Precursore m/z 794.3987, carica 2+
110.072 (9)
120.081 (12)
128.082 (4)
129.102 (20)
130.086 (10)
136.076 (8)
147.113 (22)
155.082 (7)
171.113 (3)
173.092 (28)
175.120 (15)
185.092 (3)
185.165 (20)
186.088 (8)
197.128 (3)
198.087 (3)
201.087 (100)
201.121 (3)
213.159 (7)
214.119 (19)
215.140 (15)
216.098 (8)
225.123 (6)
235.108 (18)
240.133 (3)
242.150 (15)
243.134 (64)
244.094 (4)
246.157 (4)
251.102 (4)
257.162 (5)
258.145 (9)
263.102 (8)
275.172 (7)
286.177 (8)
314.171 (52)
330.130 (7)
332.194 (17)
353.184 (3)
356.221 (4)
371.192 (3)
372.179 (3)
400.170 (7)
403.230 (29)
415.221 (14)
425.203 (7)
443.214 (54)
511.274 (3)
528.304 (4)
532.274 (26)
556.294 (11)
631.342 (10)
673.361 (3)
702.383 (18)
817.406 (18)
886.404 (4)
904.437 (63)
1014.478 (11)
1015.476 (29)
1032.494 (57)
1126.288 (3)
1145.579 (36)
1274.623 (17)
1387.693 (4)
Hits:
- AELEIQSDAVEAGQK | secure
Modifications: none | Elemental formula: C66H110N18O27 | Calculated mass: 1586.7788 Da | Mass error: +2.6 ppm | Matched intensity: 82% | Bond coverage: 13 of 14 | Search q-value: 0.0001 | Organism: Taeniopygia guttata | Precursor neutral mass: 1586.783 Da | Residues whose order the peaks leave open: A1-E2
Peak annotations:
110.072 (9) ?
120.081 (12) ?
128.082 (4) ?
129.102 (20) y1-H2O
130.086 (10) y1-NH3
136.076 (8) ?
147.113 (22) y1
155.082 (7) ?
171.113 (3) internal AV
173.092 (28) a2
175.120 (15) ?
185.092 (3) ?
185.165 (20) ?
186.088 (8) internal GQ
197.128 (3) ?
198.087 (3) internal QS-H2O
201.087 (100) b2
201.121 (3) ?
213.159 (7) ?
214.119 (19) ?
215.140 (15) internal EL-CO
216.098 (8) internal QS
225.123 (6) internal EL-H2O
235.108 (18) ?
240.133 (3) ?
242.150 (15) internal IQ
243.134 (64) internal EL
244.094 (4) ?
246.157 (4) ?
251.102 (4) ?
257.162 (5) y2-H2O
258.145 (9) y2-NH3
263.102 (8) ?
275.172 (7) y2
286.177 (8) a3
314.171 (52) b3
330.130 (7) ?
332.194 (17) y3
353.184 (3) internal EIQ-H2O
356.221 (4) internal LEI
371.192 (3) internal EIQ
372.179 (3) internal ELE
400.170 (7) ?
403.230 (29) y4
415.221 (14) a4
425.203 (7) b4-H2O
443.214 (54) b4
511.274 (3) ?
528.304 (4) a5
532.274 (26) y5
556.294 (11) b5
631.342 (10) y6
673.361 (3) ?
702.383 (18) y7
817.406 (18) y8
886.404 (4) ?
904.437 (63) y9
1014.478 (11) y10-H2O
1015.476 (29) y10-NH3
1032.494 (57) y10
1126.288 (3) ?
1145.579 (36) y11
1274.623 (17) y12
1387.693 (4) ?

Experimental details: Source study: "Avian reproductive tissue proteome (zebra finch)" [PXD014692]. The origin of the sample is Taeniopygia guttata. The sample: run type: fraction series; extract: RIPA buffer protein extract, SDS-PAGE in-gel tryptic digest. The proteins had been digested by trypsin. Acquired on Q Exactive with HCD.